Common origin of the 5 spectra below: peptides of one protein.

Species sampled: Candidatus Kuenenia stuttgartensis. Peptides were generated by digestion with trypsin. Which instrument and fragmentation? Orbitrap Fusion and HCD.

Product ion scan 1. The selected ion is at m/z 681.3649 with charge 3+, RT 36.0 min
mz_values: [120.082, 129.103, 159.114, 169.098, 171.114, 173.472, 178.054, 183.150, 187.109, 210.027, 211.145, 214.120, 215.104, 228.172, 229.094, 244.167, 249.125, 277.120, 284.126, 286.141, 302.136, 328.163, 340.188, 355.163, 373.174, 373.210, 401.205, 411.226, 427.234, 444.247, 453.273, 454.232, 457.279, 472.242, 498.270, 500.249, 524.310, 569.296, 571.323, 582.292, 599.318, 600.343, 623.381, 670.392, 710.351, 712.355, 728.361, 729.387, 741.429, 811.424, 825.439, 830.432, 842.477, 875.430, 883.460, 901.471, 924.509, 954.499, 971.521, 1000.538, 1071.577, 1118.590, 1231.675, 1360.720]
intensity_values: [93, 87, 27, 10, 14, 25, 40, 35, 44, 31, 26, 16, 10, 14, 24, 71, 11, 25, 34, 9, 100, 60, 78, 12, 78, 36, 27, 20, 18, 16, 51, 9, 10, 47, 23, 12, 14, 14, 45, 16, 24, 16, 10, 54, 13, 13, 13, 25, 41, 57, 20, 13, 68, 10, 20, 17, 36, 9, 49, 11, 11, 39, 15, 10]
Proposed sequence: VSDVAPIELFETAVNNVKP, 0.99
Peak assignments:
F immonium 120.082
a2 159.114
b2-H2O 169.098
internal VA 171.114
internal PI-CO 183.150
b2 187.109
internal PI 211.145
internal VN 214.120
internal DV 215.104
internal VK 228.172
internal NN 229.094
y2 244.167
internal FE-CO 249.125
internal FE 277.120
b3-H2O 284.126
internal DVA 286.141
b3 302.136
internal VNN 328.163
internal PIE 340.188
internal SDVA 373.174
a4 373.210
b4 401.205
internal APIE 411.226
internal VNNV 427.234
a5 444.247
internal PIEL 453.273
b5-H2O 454.232
y4 457.279
b5 472.242
b6 569.296
y5 571.323
internal PIELF 600.343
y6 670.392
internal PIELFE 729.387
y7 741.429
b8 811.424
y8 842.477
b9 924.509
y9-NH3 954.499
y9 971.521
b10 1071.577
y10 1118.590
y11 1231.675
y12 1360.720

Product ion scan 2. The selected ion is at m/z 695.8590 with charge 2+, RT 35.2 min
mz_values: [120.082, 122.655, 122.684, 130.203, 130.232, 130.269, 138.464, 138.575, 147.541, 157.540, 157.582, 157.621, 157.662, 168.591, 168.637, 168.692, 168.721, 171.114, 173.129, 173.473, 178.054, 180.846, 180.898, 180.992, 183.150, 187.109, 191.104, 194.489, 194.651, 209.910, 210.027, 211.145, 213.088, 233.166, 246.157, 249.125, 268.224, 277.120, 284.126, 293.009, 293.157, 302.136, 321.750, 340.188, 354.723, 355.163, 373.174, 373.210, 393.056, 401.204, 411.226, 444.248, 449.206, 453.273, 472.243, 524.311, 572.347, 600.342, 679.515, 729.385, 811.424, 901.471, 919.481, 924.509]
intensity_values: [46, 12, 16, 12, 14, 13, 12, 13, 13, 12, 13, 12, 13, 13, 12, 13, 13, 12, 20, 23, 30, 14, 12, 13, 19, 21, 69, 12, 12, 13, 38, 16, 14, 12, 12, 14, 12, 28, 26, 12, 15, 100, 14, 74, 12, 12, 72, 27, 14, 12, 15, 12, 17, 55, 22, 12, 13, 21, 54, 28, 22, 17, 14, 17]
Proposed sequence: VSDVAPIELFETA, 0.99
Peak assignments:
F immonium 120.082
b2 187.109
y2 191.104
b3-H2O 284.126
b3 302.136
internal PIE 340.188
internal SDVA 373.174
a4 373.210
b4 401.204
internal APIE 411.226
a5 444.248
y4-H2O 449.206
internal PIEL 453.273
b5 472.243
internal PIELF 600.342
internal PIELFE 729.385
b8 811.424
y8-H2O 901.471
y8 919.481
b9 924.509

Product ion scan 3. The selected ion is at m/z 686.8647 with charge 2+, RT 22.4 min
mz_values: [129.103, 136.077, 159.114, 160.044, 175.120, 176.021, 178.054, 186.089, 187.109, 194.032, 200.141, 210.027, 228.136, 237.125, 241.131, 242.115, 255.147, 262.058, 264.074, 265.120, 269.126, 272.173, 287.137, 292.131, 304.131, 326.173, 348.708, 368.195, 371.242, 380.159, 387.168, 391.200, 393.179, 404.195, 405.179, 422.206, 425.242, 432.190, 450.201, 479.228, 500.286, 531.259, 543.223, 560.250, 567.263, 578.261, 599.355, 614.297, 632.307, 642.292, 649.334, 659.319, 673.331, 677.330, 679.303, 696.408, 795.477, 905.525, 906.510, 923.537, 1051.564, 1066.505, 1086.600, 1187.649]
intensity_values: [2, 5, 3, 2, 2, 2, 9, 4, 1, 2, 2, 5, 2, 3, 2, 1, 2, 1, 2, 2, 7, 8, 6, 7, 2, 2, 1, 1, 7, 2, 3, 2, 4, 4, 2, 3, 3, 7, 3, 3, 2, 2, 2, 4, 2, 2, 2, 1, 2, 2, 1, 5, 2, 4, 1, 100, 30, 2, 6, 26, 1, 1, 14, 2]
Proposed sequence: GGATYQVPVEVPR, 0.99
Peak assignments:
Y immonium 136.077
y1 175.120
b3 186.089
internal QV-CO 200.141
internal QV 228.136
internal TY-CO 237.125
y2-NH3 255.147
internal TY 265.120
b4-H2O 269.126
y2 272.173
b4 287.137
internal YQ 292.131
internal PVE 326.173
y6++ 348.708
y3 371.242
internal YQV 391.200
internal TYQ 393.179
a5 422.206
internal VPVE 425.242
b5-H2O 432.190
b5 450.201
y4 500.286
b6-H2O 560.250
b6 578.261
y5 599.355
a7 649.334
b7-H2O 659.319
b7 677.330
y6 696.408
y7 795.477
y8-H2O 905.525
y8-NH3 906.510
y8 923.537
y9 1086.600
y10 1187.649

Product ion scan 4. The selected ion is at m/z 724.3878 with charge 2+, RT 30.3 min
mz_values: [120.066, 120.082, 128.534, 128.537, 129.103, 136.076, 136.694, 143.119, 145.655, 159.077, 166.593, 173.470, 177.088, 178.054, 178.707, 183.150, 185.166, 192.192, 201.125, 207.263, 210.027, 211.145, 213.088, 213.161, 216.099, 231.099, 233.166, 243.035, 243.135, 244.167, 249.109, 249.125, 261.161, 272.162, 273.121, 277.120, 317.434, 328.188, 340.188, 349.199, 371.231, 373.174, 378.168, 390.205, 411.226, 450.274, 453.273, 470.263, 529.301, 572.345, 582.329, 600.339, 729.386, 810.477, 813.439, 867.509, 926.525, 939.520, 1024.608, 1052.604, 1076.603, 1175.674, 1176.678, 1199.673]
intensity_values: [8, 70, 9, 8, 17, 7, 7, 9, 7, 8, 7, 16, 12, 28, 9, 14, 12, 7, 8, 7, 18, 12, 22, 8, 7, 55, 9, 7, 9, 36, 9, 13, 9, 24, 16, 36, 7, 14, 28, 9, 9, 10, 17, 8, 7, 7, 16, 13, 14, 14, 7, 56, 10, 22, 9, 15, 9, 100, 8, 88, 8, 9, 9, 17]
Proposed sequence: KVSDVAPIELFET, 0.99
Peak assignments:
y1 120.066
F immonium 120.082
b2-NH3 211.145
y2-H2O 231.099
internal LF-CO 233.166
internal IE 243.135
y2 249.109
internal FE-CO 249.125
internal LF 261.161
internal FE 277.120
internal PIE 340.188
b7++ 349.199
internal SDVA 373.174
y3-H2O 378.168
internal ELF 390.205
internal APIE 411.226
internal PIEL 453.273
b9++ 470.263
b5 529.301
a6 572.345
b6-H2O 582.329
b6 600.339
internal PIELFE 729.386
b8 810.477
b9 939.520
a10 1024.608
b10 1052.604
b11 1199.673

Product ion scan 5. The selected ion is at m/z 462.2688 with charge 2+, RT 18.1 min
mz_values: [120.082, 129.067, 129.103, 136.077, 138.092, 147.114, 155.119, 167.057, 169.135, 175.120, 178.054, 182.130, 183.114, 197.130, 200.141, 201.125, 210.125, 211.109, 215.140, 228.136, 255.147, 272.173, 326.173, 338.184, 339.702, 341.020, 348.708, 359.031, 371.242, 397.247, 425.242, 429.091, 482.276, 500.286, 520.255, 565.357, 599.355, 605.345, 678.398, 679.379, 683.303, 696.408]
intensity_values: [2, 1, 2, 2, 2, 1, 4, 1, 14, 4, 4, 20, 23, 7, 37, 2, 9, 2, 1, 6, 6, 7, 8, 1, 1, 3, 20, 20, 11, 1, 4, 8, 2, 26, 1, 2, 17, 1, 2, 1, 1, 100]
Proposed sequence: QVPVEVPR, 0.99
Peak assignments:
internal VP-CO 169.135
y1 175.120
internal VP 197.130
a2 200.141
b2-H2O 210.125
b2-NH3 211.109
b2 228.136
y2-NH3 255.147
y2 272.173
internal PVE 326.173
y6-H2O++ 339.702
y6++ 348.708
y3 371.242
internal VPVE 425.242
y4-H2O 482.276
y4 500.286
y5 599.355
y6-H2O 678.398
y6-NH3 679.379
y6 696.408

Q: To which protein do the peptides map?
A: Small ribosomal subunit protein uS7 (rpsG, Q1Q142, Kuenenia stuttgartiensis).

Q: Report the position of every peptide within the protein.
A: KVSDVAPIELFET (53-65), VSDVAPIELFETA (54-66), VSDVAPIELFETAVNNVKP (54-72), GGATYQVPVEVPR (82-94), QVPVEVPR (87-94).

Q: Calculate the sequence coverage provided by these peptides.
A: Together they cover 33 out of 160 residues (21%).